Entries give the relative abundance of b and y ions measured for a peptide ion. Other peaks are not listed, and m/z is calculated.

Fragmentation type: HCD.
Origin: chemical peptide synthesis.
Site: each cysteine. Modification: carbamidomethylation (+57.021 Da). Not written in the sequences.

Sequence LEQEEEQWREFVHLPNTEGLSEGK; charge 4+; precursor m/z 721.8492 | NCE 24
(204.134 | 0.091) [y2]
(243.134 | 0.636) [b2]
(371.193 | 0.121) [b3]
(420.209 | 0.030) [y4]
(500.235 | 0.030) [b4]
(516.254 | 0.303) [y10(2+)]
(572.796 | 0.061) [y11(2+)]
(580.937 | 0.061) [b13(3+)]
(590.314 | 0.121) [y6]
(618.632 | 0.030) [b14(3+)]
(641.325 | 0.061) [y12(2+)]
(667.006 | 0.030) [y17(3+)]
(690.859 | 0.030) [y13(2+)]
(709.692 | 0.061) [y18(3+)]
(719.357 | 0.030) [y7]
(752.706 | 0.121) [y19(3+)]
(764.394 | 0.030) [y14(2+)]
(765.694 | 0.030) [b18(3+)]
(795.721 | 0.182) [y20(3+)]
(838.735 | 0.364) [y21(3+)]
(870.902 | 0.151) [b13(2+)]
(881.421 | 1.000) [y22(3+)]
(913.428 | 0.030) [b23(3+)]
(924.435 | 0.273) [y23(3+)]
(927.444 | 0.061) [b14(2+)]
(1031.500 | 0.364) [y10]
(1144.584 | 0.030) [y11]

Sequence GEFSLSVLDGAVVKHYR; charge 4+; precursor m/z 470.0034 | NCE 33
(175.119 | 0.200) [y1]
(187.071 | 0.300) [b2]
(238.124 | 0.030) [y3(2+)]
(302.172 | 0.040) [y4(2+)]
(334.140 | 0.060) [b3]
(338.182 | 0.170) [y2]
(351.706 | 0.110) [y5(2+)]
(401.240 | 0.230) [y6(2+)]
(421.172 | 0.080) [b4]
(436.759 | 0.100) [y7(2+)]
(465.269 | 0.710) [y8(2+)]
(475.241 | 0.530) [y3]
(522.783 | 1.000) [y9(2+)]
(579.325 | 0.770) [y10(2+)]
(603.336 | 0.600) [y4]
(621.288 | 0.040) [b6]
(628.859 | 0.100) [y11(2+)]
(672.375 | 0.220) [y12(2+)]
(702.405 | 0.710) [y5]
(728.917 | 0.070) [y13(2+)]
(772.433 | 0.040) [y14(2+)]
(801.473 | 0.300) [y6]
(872.510 | 0.060) [y7]
(929.532 | 0.210) [y8]
(1044.558 | 0.220) [y9]
(1157.643 | 0.090) [y10]

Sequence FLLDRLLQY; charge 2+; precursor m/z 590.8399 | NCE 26
(182.081 | 0.200) [y1]
(261.160 | 0.450) [b2]
(310.140 | 0.200) [y2]
(374.244 | 0.040) [b3]
(379.732 | 0.020) [b6(2+)]
(423.224 | 0.020) [y3]
(436.274 | 0.040) [b7(2+)]
(460.764 | 0.040) [y7(2+)]
(489.271 | 0.010) [b4]
(500.303 | 0.220) [b8(2+)]
(517.306 | 0.020) [y8(2+)]
(645.372 | 0.060) [b5]
(692.409 | 0.040) [y5]
(758.456 | 0.140) [b6]
(807.436 | 0.220) [y6]
(871.540 | 0.620) [b7]
(920.520 | 1.000) [y7]
(999.599 | 0.300) [b8]
(1033.604 | 0.080) [y8]

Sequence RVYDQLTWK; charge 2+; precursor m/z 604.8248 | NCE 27
(147.113 | 0.480) [y1]
(333.192 | 0.670) [y2]
(388.208 | 0.040) [b6(2+)]
(419.240 | 0.030) [b3]
(434.240 | 0.250) [y3]
(438.732 | 0.150) [b7(2+)]
(531.772 | 0.030) [b8(2+)]
(534.267 | 0.730) [b4]
(547.324 | 0.050) [y4]
(662.326 | 0.220) [b5]
(675.382 | 0.380) [y5]
(775.410 | 0.370) [b6]
(790.409 | 0.050) [y6]
(876.457 | 1.000) [b7]
(953.473 | 0.030) [y7]
(1052.541 | 0.070) [y8]
(1062.537 | 0.500) [b8]

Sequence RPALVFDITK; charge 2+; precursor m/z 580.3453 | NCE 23
(147.113 | 0.400) [y1]
(248.160 | 0.530) [y2]
(254.161 | 0.050) [b2]
(361.245 | 0.530) [y3]
(400.227 | 0.120) [b7(2+)]
(438.282 | 0.030) [b4]
(456.769 | 0.080) [b8(2+)]
(476.271 | 0.060) [y4]
(507.293 | 0.240) [b9(2+)]
(537.351 | 0.080) [b5]
(623.340 | 0.050) [y5]
(684.419 | 0.080) [b6]
(722.408 | 0.020) [y6]
(799.446 | 1.000) [b7]
(906.529 | 0.050) [y8]
(912.530 | 0.570) [b8]
(1003.582 | 0.210) [y9]
(1013.578 | 0.450) [b9]

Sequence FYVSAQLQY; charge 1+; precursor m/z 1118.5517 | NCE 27
(182.081 | 0.040) [y1]
(310.140 | 0.470) [y2]
(311.139 | 0.960) [b2]
(410.207 | 0.560) [b3]
(423.224 | 0.270) [y3]
(497.239 | 0.320) [b4]
(551.282 | 0.300) [y4]
(568.277 | 0.470) [b5]
(622.320 | 0.090) [y5]
(696.335 | 1.000) [b6]
(709.352 | 0.080) [y6]
(808.420 | 0.090) [y7]
(809.419 | 0.930) [b7]
(937.478 | 0.220) [b8]

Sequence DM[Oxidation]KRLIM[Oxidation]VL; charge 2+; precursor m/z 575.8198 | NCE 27
(132.102 | 0.071) [y1]
(231.170 | 0.273) [y2]
(263.070 | 0.091) [b2]
(378.206 | 0.182) [y3]
(387.221 | 0.030) [b6(2+)]
(444.789 | 0.020) [y7(2+)]
(460.738 | 0.576) [b7(2+)]
(491.290 | 0.020) [y4]
(510.272 | 1.000) [b8(2+)]
(518.306 | 0.374) [y8(2+)]
(547.266 | 0.040) [b4]
(604.374 | 0.020) [y5]
(660.350 | 0.071) [b5]
(760.475 | 0.081) [y6]
(773.434 | 0.333) [b6]
(888.570 | 0.111) [y7]
(920.469 | 0.273) [b7]
(1019.538 | 0.071) [b8]

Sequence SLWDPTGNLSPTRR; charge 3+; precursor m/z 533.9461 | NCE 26
(201.123 | 0.120) [b2]
(387.203 | 0.020) [b3]
(450.754 | 0.010) [y8(2+)]
(501.278 | 0.020) [y9(2+)]
(502.230 | 0.020) [b4]
(549.804 | 1.000) [y10(2+)]
(607.318 | 0.340) [y11(2+)]
(700.357 | 0.910) [y12(2+)]

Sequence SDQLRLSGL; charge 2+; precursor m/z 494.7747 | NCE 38
(132.102 | 0.530) [y1]
(189.123 | 0.440) [y2]
(203.066 | 0.420) [b2]
(276.155 | 0.100) [y3]
(300.659 | 0.040) [b5(2+)]
(331.125 | 0.180) [b3]
(389.239 | 0.030) [y4]
(444.209 | 0.030) [b4]
(545.341 | 0.770) [y5]
(600.310 | 0.420) [b5]
(658.425 | 1.000) [y6]
(713.394 | 0.110) [b6]
(786.483 | 0.850) [y7]
(800.426 | 0.140) [b7]
(857.448 | 0.180) [b8]
(901.510 | 0.150) [y8]

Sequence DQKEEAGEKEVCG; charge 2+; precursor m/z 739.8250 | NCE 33
(236.070 | 1.000) [y2]
(244.093 | 0.390) [b2]
(335.138 | 0.140) [y3]
(372.188 | 0.100) [b3]
(501.230 | 0.250) [b4]
(572.759 | 0.180) [b10(2+)]
(592.276 | 0.140) [y5]
(618.282 | 0.450) [y11(2+)]
(622.294 | 0.160) [b11(2+)]
(630.273 | 0.140) [b5]
(682.312 | 0.150) [y12(2+)]
(701.310 | 0.100) [b6]
(702.309 | 0.130) [b12(2+)]
(721.319 | 0.060) [y6]
(758.332 | 0.050) [b7]
(778.340 | 0.210) [y7]
(849.377 | 0.190) [y8]
(887.374 | 0.150) [b8]
(978.420 | 0.150) [y9]
(1107.462 | 0.210) [y10]
(1144.512 | 0.060) [b10]
(1235.557 | 0.090) [y11]
(1243.580 | 0.160) [b11]

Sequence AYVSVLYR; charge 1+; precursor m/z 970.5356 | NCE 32
(175.119 | 1.000) [y1]
(235.108 | 0.506) [b2]
(334.176 | 0.598) [b3]
(338.182 | 0.241) [y2]
(421.208 | 0.586) [b4]
(451.266 | 0.287) [y3]
(633.361 | 0.253) [b6]

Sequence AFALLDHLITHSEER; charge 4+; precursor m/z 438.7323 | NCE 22
(219.113 | 0.110) [b2]
(290.150 | 0.020) [b3]
(329.151 | 0.020) [y5(2+)]
(374.528 | 0.010) [y9(3+)]
(436.217 | 0.020) [y7(2+)]
(450.565 | 0.100) [y11(3+)]
(488.260 | 0.160) [y12(3+)]
(511.939 | 1.000) [y13(3+)]
(520.236 | 0.020) [y4]
(560.962 | 0.190) [y14(3+)]
(561.289 | 0.150) [y9(2+)]
(618.802 | 0.070) [y10(2+)]
(675.344 | 0.130) [y11(2+)]
(731.886 | 0.020) [y12(2+)]

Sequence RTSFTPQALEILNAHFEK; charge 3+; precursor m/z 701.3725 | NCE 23
(445.230 | 1.000) [b8(2+)]
(501.772 | 0.333) [b9(2+)]
(566.293 | 0.667) [b10(2+)]
(593.304 | 0.667) [b5]
(622.835 | 0.333) [b11(2+)]
(745.363 | 0.667) [y6]
(858.447 | 0.667) [y7]
(889.453 | 1.000) [b8]
(971.531 | 0.333) [y8]
(1100.573 | 0.667) [y9]
(1131.579 | 0.333) [b10]

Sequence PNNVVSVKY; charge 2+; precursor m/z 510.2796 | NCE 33
(182.081 | 0.370) [y1]
(212.103 | 0.700) [b2]
(310.176 | 1.000) [y2]
(326.146 | 0.980) [b3]
(409.245 | 0.140) [y3]
(425.214 | 0.850) [b4]
(496.277 | 0.500) [y4]
(524.283 | 0.380) [b5]
(595.345 | 0.440) [y5]
(611.315 | 0.240) [b6]
(694.413 | 0.100) [y6]
(710.383 | 0.060) [b7]
(808.456 | 0.250) [y7]
(922.499 | 0.400) [y8]